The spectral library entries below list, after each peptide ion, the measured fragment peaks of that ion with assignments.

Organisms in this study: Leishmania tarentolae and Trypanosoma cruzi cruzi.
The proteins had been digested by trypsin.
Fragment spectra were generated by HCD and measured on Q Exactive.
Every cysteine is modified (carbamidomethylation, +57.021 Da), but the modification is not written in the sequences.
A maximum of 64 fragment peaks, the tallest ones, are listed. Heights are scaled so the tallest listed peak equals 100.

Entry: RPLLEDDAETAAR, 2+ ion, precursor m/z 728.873
106.743	5	?
110.072	6	?
112.087	28	immonium R-NH3
114.067	8	?
115.087	10	?
129.103	5	?
157.109	74	y(1)-H2O
157.644	6	?
158.092	21	y(1)-NH3
171.114	12	?
175.119	100	y(1)
179.323	6	?
183.150	11	PL-CO internal
211.145	8	PL internal
214.119	7	?
226.870	6	?
229.129	29	y(2)-NH3
232.140	14	?
242.150	9	?
254.161	37	b(2)
300.166	11	y(3)-NH3
303.169	6	?
313.186	24	?
339.204	8	?
367.240	7	b(3)
382.209	13	?
383.206	9	?
401.215	10	y(4)-NH3
410.243	16	?
418.241	58	y(4)
481.278	13	?
482.278	15	?
500.295	8	?
535.638	6	?
609.370	16	b(5)
614.389	10	?
618.319	95	y(6)
627.382	7	?
648.353	7	?
719.866	24	p-H2O++
720.367	26	p-NH3++
720.859	7	?
724.397	34	b(6)
733.350	61	y(7)
767.445	7	?
778.640	7	?
839.426	67	b(7)
848.369	19	y(8)
857.417	42	?
858.413	68	?
910.462	10	b(8)
957.132	9	?
977.420	9	y(9)
1039.506	30	b(9)
1044.512	13	?
1090.494	17	y(10)
1122.538	11	b(10)-H2O
1140.562	10	b(10)
1143.559	8	?
1203.587	12	y(11)
1211.596	14	b(11)
1254.620	9	?
1282.631	27	b(12)
1300.636	43	y(12)
ID confidence: 99%

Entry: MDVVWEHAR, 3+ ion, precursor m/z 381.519
84.045	8	immonium E-H2O
84.081	5	?
85.011	3	?
86.097	34	?
92.017	3	?
97.677	18	?
101.071	6	?
102.056	7	immonium E
104.053	100	immonium M
110.072	36	immonium H
112.087	7	immonium R-NH3
115.087	3	?
120.081	8	?
127.087	11	?
129.103	27	?
130.066	8	?
136.076	8	?
136.086	3	?
147.113	4	?
157.098	5	?
157.134	3	?
158.093	3	y(1)-NH3
159.092	26	immonium W
159.113	5	?
160.042	4	?
169.098	3	?
170.059	3	?
171.149	16	VV-CO internal
174.058	9	?
175.119	26	y(1)
181.109	3	HA-CO internal
187.089	4	?
187.108	59	DV-CO internal
192.077	4	?
199.145	5	VV internal
201.069	9	?
209.040	3	?
209.103	10	HA internal
215.103	32	DV internal
219.080	9	a(2)
227.049	5	?
237.976	4	?
239.648	5	?
246.156	9	y(2)
247.075	9	b(2)
253.988	6	?
254.990	10	?
258.160	4	VW-CO internal
267.111	3	EH internal
268.141	3	?
270.145	3	?
286.155	5	VW internal
297.065	4	?
346.145	3	b(3)
363.141	8	?
366.189	3	y(3)-NH3
383.215	21	y(3)
512.257	26	y(4)
605.335	5	?
681.312	3	y(5)-NH3
698.337	41	y(5)
797.405	13	y(6)
807.531	3	?
947.806	3	?
ID confidence: 99%